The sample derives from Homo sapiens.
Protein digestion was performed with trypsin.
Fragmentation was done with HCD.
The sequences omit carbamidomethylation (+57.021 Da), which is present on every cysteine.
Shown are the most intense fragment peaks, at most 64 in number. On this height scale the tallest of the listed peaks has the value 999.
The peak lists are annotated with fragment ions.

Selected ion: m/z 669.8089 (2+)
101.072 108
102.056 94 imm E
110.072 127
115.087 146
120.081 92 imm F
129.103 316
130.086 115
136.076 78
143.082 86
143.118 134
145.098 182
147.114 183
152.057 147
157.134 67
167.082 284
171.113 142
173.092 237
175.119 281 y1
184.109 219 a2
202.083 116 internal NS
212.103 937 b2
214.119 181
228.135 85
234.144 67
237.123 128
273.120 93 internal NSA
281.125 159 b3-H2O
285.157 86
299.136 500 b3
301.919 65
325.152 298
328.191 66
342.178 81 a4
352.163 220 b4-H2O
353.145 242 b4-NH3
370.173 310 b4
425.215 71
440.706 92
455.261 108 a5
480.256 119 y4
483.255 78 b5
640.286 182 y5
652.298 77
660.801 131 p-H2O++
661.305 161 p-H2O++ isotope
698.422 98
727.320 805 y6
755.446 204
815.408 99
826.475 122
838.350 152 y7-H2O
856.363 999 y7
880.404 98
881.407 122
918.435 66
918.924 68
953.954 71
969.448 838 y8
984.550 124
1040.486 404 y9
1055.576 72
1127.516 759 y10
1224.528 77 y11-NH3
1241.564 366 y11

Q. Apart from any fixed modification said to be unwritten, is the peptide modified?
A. No, there is none to report.

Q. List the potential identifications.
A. PNSALESCSFAR
Probability: 0.99

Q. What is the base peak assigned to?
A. The ion observed at m/z 856.363 is y7. It represents the last 7 residues (ESCSFAR), charge 1+.

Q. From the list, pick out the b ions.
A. b2, b3, b4 and b5.

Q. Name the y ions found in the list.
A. y1, y4, y5, y6, y7, y8, y9, y10 and y11.

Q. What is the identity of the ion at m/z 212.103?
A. Ion b2 is the peak at m/z 212.103: the first 2 residues (PN), charge 1+.